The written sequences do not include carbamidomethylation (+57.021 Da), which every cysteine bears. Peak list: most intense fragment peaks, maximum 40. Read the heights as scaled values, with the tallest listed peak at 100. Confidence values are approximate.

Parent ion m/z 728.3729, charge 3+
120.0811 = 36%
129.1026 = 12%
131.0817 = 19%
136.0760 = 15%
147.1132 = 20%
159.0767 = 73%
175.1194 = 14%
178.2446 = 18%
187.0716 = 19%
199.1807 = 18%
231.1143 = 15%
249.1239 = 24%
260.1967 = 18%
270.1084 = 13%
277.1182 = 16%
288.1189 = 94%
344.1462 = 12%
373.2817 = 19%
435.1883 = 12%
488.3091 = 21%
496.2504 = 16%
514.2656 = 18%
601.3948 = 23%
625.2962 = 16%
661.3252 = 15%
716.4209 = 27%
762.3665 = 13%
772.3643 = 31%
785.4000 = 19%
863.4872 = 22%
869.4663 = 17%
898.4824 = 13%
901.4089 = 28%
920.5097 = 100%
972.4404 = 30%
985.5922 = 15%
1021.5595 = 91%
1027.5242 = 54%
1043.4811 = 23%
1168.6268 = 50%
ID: IRPGMTELEIAAEFESYAR
Assignment confidence: highly likely
Chemical formula: C96H151N25O31S; Theoretical neutral mass: 2182.0729 Da; Precursor error: +11.0 ppm; Backbone bonds with an ion: 10 of 18; Measured neutral mass: 2182.097 Da
Peaks accounted for: 175.12 -> y(1)+, 496.25 -> y(4)+, 625.30 -> y(5)+, 772.36 -> y(6)+, 901.41 -> y(7)+, 972.44 -> y(8)+, 1043.48 -> y(9)+, 785.40 -> b(7)+, 898.48 -> b(8)+, 1027.52 -> b(9)+, 514.27 -> b(9)++, 120.08 -> imm F, 136.08 -> imm Y

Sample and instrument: The sample was sourced from Moorella thermoacetica ATCC 39073. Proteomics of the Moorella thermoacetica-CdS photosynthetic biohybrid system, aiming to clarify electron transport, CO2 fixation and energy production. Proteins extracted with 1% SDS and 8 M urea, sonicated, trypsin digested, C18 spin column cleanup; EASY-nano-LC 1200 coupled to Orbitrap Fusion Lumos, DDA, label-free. Experimental condition: strain: ATCC 39073. Protease: trypsin. Precursors were fragmented using HCD; instrument: Orbitrap Fusion Lumos.